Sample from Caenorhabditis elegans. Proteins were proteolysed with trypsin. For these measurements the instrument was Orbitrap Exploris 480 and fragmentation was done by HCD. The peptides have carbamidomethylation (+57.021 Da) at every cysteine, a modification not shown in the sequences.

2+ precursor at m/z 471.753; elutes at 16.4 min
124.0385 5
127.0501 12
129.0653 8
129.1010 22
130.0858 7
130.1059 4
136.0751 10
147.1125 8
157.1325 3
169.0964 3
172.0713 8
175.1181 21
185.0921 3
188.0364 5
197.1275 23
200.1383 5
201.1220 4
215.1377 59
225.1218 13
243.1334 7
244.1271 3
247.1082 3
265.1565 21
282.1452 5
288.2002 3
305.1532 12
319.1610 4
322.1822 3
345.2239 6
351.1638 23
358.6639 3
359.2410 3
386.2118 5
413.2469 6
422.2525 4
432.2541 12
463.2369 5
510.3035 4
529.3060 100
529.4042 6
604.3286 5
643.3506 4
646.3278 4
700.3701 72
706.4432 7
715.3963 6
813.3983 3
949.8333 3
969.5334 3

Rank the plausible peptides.
1) EIGNPSAVR [high, 99%]

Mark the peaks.
y(5) 529.3060
y(7) 700.3701
a(2) 215.1377
y(1) 175.1181
y(5)++ 265.1565
b(2)-H2O 225.1218
y(4) 432.2541
GN internal 172.0713
b(2) 243.1334
y(3) 345.2239
precursor-NH3++ 463.2369
b(3)-H2O 282.1452
y(6) 643.3506
PS internal 185.0921
y(6)++ 322.1822

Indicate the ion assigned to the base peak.
m/z 529.3060, ion y(5), the last 5 residues (PSAVR), charge 1+.

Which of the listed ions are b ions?
b2.

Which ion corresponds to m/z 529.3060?
The peak at m/z 529.3060 is assigned to y(5), which represents the last 5 residues (PSAVR), charge 1+.

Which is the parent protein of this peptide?
Methylated-DNA--protein-cysteine methyltransferase (agt-1, Q9U1Y0), residues 114 to 122.